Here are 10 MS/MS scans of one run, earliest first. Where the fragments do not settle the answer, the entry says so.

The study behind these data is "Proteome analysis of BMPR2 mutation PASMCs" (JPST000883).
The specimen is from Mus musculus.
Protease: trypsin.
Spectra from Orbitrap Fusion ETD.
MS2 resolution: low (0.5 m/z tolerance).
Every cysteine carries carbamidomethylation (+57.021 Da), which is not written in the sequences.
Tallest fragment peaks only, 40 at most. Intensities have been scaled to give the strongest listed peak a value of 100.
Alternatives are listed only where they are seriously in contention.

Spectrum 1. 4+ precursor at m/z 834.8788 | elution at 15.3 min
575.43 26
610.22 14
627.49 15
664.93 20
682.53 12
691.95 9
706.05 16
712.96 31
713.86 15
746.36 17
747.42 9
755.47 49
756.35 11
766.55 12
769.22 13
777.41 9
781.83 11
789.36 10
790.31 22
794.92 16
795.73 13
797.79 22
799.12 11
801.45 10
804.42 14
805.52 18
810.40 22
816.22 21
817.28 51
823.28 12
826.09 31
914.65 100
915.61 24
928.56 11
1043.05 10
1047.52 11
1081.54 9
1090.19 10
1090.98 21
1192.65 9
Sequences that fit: {"VPQESKDPAEGN(deam)GAQPEATPGDGDKPEETQEK": "less likely, 25%", "VPQESKDPAEGNGAQ(deam)PEATPGDGDKPEETQEK": "less likely, 5%"}
Same sequence; the site is what is uncertain.
Neutral mass: 3335.486 Da
Assigned peaks for the leading candidate: 801.45: y15^2+, 914.65: y17^2+, 610.22: y17^3+, 1081.54: b10, 627.49: b12^2+, 755.47: b15^2+, 746.36: y6-NH3 or b15-H2O^2+

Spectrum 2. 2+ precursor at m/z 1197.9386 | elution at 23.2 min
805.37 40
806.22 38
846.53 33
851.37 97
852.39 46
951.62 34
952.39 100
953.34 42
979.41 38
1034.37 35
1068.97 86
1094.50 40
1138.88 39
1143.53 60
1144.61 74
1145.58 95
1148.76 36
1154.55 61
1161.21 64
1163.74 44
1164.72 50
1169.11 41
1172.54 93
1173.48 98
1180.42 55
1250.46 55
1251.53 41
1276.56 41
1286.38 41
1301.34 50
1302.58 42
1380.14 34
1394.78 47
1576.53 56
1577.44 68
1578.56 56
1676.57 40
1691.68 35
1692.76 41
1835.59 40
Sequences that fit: {"CVN(deam)GQCVCDEGYTGEDCSQR": "more likely than not, 65%", "CVNGQ(deam)CVCDEGYTGEDCSQR": "less likely, 5%"}
Same sequence; the site is what is uncertain.
Neutral mass: 2393.863 Da
Assigned peaks for the leading candidate: 851.37: y7, 952.39: y8, 1172.54: y10, 1301.34: y11, 1576.53: y13, 1835.59: y15, 979.41: b8, 1094.50: b9, 852.39: y7 iso1, 953.34: y8 iso1, 1577.44: y13 iso1

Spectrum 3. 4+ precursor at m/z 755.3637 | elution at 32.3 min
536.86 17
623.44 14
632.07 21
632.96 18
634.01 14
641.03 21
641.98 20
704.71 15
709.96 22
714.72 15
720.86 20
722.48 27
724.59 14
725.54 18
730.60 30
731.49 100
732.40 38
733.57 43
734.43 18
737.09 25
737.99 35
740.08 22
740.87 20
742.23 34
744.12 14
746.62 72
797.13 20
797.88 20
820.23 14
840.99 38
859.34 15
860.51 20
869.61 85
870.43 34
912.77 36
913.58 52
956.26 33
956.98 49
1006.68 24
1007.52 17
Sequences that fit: {"TKSENGLEFTSSGSANTETTKVN(deam)GSLETK": "more likely than not, 70%", "TKSEN(deam)GLEFTSSGSANTETTKVNGSLETK": "less likely, 10%", "TKSENGLEFTSSGSAN(deam)TETTKVNGSLETK": "less likely, 10%"}
Same sequence; the site is what is uncertain.
Neutral mass: 3017.426 Da
Assigned peaks for the leading candidate: 840.99: y16^2+, 869.61: y17^2+, 912.77: y18^2+, 956.26: y19^2+, 720.86: y21^3+, 859.34: b8, 724.59: b21^3+, 740.08: b15-H2O^2+

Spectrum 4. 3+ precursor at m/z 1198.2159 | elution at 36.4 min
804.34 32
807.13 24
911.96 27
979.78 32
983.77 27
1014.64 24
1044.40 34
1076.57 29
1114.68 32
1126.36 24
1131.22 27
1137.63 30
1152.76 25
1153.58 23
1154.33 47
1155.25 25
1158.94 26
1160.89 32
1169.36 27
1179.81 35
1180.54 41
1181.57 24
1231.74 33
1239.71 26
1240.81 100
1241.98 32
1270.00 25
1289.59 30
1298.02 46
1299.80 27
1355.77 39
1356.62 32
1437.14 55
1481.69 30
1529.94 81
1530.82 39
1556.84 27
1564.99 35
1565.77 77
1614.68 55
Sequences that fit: {"NSYVAGQYDDAASYKHLN(deam)SHMNALHQGMQANR": "more likely than not, 80%", "NSYVAGQYDDAASYKHLNSHMN(deam)ALHQGMQANR": "less likely, 5%"}
Neutral mass: 3591.626 Da
Assigned peaks for the leading candidate: 804.34: y7, 1239.71: y11, 911.96: y16^2+, 1044.40: y18^2+, 1126.36: y19^2+, 1240.81: y22^2+, 1298.02: y23^2+, 1355.77: y24^2+, 1437.14: y25^2+, 1529.94: y27^2+, 1564.99: y28^2+, 1614.68: y29^2+, 1131.22: y30^3+, 1270.00: b23^2+, 1169.36: y20^2+ or b21-NH3^2+

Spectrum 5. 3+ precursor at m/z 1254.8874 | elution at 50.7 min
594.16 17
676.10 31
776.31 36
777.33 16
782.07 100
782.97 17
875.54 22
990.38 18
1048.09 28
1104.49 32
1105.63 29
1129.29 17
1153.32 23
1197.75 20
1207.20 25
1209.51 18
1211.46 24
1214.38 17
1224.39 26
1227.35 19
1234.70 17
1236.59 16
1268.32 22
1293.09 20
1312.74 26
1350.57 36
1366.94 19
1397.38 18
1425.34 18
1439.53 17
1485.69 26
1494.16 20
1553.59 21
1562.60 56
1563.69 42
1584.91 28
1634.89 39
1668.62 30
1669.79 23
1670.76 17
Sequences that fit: {"ASAGHAVSITQDDGGADDWETDPDFVNDVSEKEQR isolated at M+1": "highly likely, 85%"}
Theoretical neutral mass: 3760.6361 Da | Bond coverage: 9 of 34 | Neutral mass: 3761.640 Da (M+1 peak)
Assigned peaks: 776.31: y6, 990.38: y8, 1104.49: y9, 1350.57: y11, 676.10: y11^2+, 1562.60: y13, 782.07: y13^2+, 1312.74: y23^2+, 1584.91: y28^2+, 594.16: b7, 1553.59: b17, 1668.62: b18, 875.54: y23^3+ or y7, 1105.63: y9 iso1, 1563.69: y13 iso1

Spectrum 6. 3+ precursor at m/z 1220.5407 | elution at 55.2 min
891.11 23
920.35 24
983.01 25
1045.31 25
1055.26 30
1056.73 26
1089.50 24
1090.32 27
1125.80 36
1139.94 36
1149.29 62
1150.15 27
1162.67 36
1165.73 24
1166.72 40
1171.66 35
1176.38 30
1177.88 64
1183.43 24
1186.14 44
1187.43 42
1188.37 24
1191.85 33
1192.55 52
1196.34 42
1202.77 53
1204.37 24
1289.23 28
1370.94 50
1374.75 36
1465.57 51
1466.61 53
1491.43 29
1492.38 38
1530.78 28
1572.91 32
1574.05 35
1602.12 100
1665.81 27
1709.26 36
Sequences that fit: {"NQSQGYNQWQQGQFWGQKPWSQHYHQGYY isolated at M+1": "less likely, 20%", "NQSQGYNQWQQGQFWGQKPWSQHYHQ(deam)GYY": "less likely, 15%", "NQSQGYNQWQQGQFWGQKPWSQ(deam)HYHQGYY": "less likely, 15%", "NQSQGYNQWQQGQ(deam)FWGQKPWSQHYHQGYY": "less likely, 10%"}
Neutral mass: 3658.600 Da (M+1 peak)
Assigned peaks for the leading candidate: 1465.57: y11, 983.01: y15^2+, 1056.73: y16^2+, 1149.29: y18^2+, 1491.43: y23^2+, 1572.91: y24^2+, 920.35: b8, 1089.50: b9-NH3, 1530.78: b13-NH3, 1204.37: y19-H2O^2+ or y19-NH3^2+, 1466.61: y11 iso1

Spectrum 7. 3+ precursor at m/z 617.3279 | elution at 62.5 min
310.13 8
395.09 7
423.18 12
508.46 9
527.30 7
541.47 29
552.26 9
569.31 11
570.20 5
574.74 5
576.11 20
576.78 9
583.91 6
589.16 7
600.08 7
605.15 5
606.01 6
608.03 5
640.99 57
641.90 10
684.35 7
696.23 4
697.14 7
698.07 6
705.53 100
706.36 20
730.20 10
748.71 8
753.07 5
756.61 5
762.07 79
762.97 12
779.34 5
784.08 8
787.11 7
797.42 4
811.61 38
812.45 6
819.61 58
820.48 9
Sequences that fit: none found
Neutral mass: 1848.962 Da

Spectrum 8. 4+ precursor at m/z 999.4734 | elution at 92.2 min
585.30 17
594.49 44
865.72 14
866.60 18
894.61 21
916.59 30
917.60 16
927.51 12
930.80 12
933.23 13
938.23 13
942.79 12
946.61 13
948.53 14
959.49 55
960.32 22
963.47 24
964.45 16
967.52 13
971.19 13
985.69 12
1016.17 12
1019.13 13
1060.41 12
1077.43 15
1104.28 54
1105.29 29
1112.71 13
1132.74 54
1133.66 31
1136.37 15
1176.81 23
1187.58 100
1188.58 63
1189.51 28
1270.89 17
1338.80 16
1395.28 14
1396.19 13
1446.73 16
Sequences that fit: {"TLSAISSSTDPTSYDGFGPFMPGFETIPYNDLPALER isolated at M+1": "about even, 55%"}
Neutral mass: 3993.864 Da (M+1 peak)
Assigned peaks: 585.30: y5, 927.51: y8, 1187.58: y10, 594.49: y10^2+, 916.59: y16^2+, 1104.28: y19^2+, 1132.74: y20^2+, 963.47: b10, 1060.41: b11, 894.61: b18^2+, 942.79: b19^2+, 1338.80: b26-H2O^2+, 1395.28: b27-H2O^2+, 964.45: b10 iso1, 1188.58: y10 iso1

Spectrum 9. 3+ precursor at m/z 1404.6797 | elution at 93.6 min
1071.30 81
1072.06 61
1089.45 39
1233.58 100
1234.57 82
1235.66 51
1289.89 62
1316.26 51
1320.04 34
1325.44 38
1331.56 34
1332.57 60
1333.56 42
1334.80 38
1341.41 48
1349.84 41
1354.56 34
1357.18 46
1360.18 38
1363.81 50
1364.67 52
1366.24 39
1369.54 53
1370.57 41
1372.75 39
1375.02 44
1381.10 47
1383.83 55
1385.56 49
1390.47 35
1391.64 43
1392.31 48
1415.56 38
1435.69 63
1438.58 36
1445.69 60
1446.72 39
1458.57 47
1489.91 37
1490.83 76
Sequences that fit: {"IFSGPSSEQFGYSVQQLTNPQGN(deam)WLLVGSPWSGFPENR": "less likely, 15%", "IFSGPSSEQFGYSVQQLTNPQGNWLLVGSPWSGFPENR isolated at M+1": "less likely, 10%", "IFSGPSSEQFGYSVQQLTN(deam)PQGNWLLVGSPWSGFPENR": "less likely, 10%", "IFSGPSSEQFGYSVQQLTNPQ(deam)GNWLLVGSPWSGFPENR": "less likely, 5%"}
Neutral mass: 4211.017 Da
Assigned peaks for the leading candidate: 1089.45: y9, 1233.58: y11, 1332.57: y12, 1445.69: y13, 1363.81: y24^2+, 1333.56: y12 iso1, 1446.72: y13 iso1

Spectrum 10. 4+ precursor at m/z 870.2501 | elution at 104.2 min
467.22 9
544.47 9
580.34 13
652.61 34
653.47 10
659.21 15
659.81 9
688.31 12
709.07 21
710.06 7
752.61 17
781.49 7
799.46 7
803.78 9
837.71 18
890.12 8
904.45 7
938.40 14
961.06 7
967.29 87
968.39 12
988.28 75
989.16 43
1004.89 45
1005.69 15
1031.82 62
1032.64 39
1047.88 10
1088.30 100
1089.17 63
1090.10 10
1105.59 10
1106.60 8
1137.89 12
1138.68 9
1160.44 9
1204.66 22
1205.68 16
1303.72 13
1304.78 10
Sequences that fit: {"(myr)-GAQLSTLSHVVLSPVWFIYSLFMKLFQR": "less likely, 35%"}
Neutral mass: 3476.971 Da
Assigned peaks: 890.12: y13^2+, 988.28: y15^2+, 659.21: y15^3+, 1031.82: y16^2+, 688.31: y16^3+, 1088.30: y17^2+, 1137.89: y18^2+, 837.71: y20^3+, 904.45: y22^3+, 967.29: y24^3+, 1004.89: y25^3+, 467.22: b3, 580.34: b4, 1105.59: b9, 1204.66: b10, 1303.72: b11, 652.61: b11^2+, 709.07: b12^2+, 752.61: b13^2+, 1106.60: b9 iso1, 1205.68: b10 iso1, 1304.78: b11 iso1